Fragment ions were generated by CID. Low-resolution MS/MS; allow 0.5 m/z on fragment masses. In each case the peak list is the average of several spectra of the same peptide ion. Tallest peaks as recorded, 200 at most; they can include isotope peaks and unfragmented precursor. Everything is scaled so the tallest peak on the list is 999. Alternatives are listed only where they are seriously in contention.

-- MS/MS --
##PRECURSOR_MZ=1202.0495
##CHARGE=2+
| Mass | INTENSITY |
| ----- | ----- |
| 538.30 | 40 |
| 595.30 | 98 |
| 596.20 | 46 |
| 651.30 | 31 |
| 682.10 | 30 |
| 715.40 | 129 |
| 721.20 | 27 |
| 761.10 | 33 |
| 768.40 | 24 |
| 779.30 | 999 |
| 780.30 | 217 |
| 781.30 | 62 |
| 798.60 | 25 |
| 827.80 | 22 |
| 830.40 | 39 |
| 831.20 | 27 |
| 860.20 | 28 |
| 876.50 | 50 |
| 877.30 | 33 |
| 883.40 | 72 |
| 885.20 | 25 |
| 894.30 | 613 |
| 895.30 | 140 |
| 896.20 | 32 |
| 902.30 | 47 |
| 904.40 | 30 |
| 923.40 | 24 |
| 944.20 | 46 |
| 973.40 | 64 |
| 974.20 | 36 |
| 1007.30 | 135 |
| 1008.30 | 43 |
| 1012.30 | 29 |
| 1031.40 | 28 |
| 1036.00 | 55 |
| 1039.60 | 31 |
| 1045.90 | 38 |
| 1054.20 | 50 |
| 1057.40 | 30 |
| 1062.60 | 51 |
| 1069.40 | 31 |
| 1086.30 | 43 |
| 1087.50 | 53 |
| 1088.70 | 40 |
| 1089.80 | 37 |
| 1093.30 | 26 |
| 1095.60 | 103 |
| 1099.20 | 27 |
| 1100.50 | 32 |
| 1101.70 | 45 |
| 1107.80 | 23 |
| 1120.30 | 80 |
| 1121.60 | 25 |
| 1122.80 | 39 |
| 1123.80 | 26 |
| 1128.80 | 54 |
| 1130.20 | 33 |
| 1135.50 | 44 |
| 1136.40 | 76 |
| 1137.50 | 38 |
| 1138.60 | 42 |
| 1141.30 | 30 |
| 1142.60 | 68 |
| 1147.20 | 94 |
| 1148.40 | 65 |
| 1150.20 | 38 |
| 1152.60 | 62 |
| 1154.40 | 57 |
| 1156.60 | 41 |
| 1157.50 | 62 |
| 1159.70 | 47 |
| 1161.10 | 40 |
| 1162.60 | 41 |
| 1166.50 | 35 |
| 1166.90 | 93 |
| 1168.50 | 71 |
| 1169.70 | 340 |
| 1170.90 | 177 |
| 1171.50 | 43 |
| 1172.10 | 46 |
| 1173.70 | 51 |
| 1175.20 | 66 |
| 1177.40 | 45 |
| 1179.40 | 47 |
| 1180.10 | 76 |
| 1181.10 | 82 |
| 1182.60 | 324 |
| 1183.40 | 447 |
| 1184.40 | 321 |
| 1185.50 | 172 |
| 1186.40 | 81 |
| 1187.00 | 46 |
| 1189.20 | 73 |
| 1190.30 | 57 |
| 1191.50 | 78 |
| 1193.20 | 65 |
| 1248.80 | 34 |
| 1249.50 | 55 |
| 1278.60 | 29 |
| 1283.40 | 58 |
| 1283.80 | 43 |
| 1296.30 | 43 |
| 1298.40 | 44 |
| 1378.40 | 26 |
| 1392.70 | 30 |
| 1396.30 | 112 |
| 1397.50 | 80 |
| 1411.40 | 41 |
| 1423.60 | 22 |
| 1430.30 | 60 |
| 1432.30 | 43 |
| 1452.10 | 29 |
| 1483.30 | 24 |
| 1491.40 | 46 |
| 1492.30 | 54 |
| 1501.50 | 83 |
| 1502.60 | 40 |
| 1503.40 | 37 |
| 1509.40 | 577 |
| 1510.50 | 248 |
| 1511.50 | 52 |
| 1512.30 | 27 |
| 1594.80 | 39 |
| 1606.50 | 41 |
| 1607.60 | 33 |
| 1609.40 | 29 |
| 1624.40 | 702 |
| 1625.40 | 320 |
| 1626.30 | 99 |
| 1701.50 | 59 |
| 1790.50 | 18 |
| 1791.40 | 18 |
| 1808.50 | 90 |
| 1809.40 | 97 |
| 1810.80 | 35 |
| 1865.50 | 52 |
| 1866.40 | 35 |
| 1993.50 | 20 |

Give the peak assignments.
* 595.30 = y5
* 682.10 = y6 +S
* 779.30 = y7 +P
* 894.30 = y8 +D
* 1007.30 = y9 +L
* 1154.40 = y10 +F
* 1283.40 = y11 +E
* 1501.50 = y13 +AM[Oxidation]
* 1095.60 = y19++
* 902.30 = b8
* 973.40 = b9 +A
* 1120.30 = b10 +M[Oxidation]
* 1249.50 = b11 +E
* 1396.30 = b12 +F
* 1509.40 = b13 +L
* 1624.40 = b14 +D
* 1808.50 = b16 +PS
* 1136.40 = y10-H2O
* 885.20 = b8-NH3
* 1378.40 = b12-H2O
* 1790.50 = b16-H2O
* 596.20 = y5 isotope
* 780.30 = y7 isotope
* 895.30 = y8 isotope
* 1008.30 = y9 isotope
* 1397.50 = b12 isotope
* 1502.60 = y13 isotope
* 1510.50 = b13 isotope
* 1625.40 = b14 isotope
* 1791.40 = b16-H2O isotope
* 1809.40 = b16 isotope

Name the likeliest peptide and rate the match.
- VNPVEYSIAM[Oxidation]EFLDPSGPM[Oxidation]M[Oxidation]K: 99%

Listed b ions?
b8, b9, b10, b11, b12, b13, b14 and b16.

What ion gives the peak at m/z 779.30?
Ion: y7. m/z: 779.30. Corresponds to the last 7 residues (PSGPMMK), charge 1+.

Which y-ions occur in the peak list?
y5, y6, y7, y8, y9, y10, y11, y13 and y19.